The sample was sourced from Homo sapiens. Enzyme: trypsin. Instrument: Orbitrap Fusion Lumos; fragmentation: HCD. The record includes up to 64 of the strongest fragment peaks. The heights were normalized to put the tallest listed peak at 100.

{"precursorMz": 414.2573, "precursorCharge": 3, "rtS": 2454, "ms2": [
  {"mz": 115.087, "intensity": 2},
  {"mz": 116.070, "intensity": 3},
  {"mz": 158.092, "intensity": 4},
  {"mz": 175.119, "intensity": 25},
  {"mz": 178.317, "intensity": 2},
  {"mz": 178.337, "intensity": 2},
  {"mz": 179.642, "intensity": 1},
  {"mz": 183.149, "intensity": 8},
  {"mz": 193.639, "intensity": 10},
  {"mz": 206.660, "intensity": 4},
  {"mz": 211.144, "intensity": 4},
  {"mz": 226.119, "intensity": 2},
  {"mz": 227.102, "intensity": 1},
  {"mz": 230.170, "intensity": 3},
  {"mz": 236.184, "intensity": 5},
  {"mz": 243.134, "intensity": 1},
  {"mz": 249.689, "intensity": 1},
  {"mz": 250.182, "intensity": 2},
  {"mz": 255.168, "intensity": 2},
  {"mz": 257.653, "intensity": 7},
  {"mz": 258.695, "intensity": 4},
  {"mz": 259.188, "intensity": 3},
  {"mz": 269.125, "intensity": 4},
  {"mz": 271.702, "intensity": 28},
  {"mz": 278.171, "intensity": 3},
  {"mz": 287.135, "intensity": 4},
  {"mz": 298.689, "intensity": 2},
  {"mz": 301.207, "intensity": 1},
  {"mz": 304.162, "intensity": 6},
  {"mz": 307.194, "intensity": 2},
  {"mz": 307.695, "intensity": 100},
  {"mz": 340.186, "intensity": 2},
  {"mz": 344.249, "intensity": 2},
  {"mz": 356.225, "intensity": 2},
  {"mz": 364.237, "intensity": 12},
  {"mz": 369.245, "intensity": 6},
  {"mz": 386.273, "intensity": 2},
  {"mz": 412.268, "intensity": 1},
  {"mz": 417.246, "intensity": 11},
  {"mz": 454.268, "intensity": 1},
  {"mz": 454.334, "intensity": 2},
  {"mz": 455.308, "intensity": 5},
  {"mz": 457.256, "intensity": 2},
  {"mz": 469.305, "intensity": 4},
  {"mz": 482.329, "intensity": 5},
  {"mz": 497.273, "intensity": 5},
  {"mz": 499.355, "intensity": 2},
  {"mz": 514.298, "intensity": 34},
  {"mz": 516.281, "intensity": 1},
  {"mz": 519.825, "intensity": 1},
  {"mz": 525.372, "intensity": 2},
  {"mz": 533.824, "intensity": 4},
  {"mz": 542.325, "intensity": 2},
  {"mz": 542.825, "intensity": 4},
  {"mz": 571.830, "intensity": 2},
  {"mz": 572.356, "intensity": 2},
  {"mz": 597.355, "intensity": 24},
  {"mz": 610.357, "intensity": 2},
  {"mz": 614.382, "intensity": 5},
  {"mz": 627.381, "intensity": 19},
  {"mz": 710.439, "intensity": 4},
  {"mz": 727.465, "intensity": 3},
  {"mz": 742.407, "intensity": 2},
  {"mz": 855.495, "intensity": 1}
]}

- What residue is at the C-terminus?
  R, arginine.

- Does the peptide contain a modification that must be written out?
  Yes (a TMT 6/10/11-plex tag on the N-terminus).

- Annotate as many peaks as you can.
  158.092	y1-NH3
175.119	y1
183.149	int LP-CO
193.639	b1^2+
211.144	int LP
230.170	intact tag
243.134	int IE
250.182	b2^2+
257.653	y4^2+
287.135	y2-NH3
298.689	b3-H2O^2+
304.162	y2
307.695	b3^2+
340.186	int PIE
364.237	b4^2+
386.273	b1
417.246	y3
469.305	b6^2+
482.329	b2-NH3
497.273	y4-NH3
499.355	b2
514.298	y4
533.824	b7^2+
597.355	b3-NH3
610.357	y5-NH3
614.382	b3
627.381	y5
710.439	b4-NH3
727.465	b4
742.407	y6
855.495	y7

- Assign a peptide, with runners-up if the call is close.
  [+229.1629]-RLDLPIER - 99%

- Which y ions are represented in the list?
  y1, y2, y3, y4, y5, y6 and y7.

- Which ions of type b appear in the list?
  b1, b2, b3, b4, b6 and b7.